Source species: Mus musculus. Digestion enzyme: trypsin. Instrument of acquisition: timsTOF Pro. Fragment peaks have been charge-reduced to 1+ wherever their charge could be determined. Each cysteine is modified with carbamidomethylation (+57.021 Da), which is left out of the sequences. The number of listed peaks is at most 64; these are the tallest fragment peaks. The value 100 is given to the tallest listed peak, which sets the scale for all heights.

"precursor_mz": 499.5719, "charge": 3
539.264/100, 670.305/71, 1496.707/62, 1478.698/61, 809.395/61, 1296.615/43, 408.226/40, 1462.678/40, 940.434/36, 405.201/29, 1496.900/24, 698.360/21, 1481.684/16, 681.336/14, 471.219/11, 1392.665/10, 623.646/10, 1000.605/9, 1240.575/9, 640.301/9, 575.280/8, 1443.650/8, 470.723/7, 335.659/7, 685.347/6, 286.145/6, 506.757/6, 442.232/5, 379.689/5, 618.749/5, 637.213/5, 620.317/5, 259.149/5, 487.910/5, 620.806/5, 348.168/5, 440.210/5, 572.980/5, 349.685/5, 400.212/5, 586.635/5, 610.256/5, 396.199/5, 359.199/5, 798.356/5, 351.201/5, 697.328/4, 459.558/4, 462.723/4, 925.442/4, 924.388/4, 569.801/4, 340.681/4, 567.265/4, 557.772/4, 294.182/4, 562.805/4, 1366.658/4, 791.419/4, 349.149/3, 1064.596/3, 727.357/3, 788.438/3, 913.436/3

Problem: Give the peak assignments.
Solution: 294.182 [y2 +FK] | 351.201 [y3 +G] | 408.226 [y4 +G] | 539.264 [y5 +M] | 670.305 [y6 +M] | 335.659 [y6 2+] | 798.356 [y7 +Q] | 506.757 [y8 2+ +K[hydroxyisobutyryl]] | 575.280 [y9 2+ +H] | 1296.615 [y10 +F] | 640.301 [y10-NH3 2+] | 681.336 [b5-H2O] | 809.395 [b6-H2O] | 405.201 [b6-H2O 2+] | 940.434 [b7-H2O] | 470.723 [b7-H2O 2+] | 471.219 [b7-NH3 2+] | 1496.707 [p]

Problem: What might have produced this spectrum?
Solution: {"EAFHK[hydroxyisobutyryl]QMMGGFK": "90%"}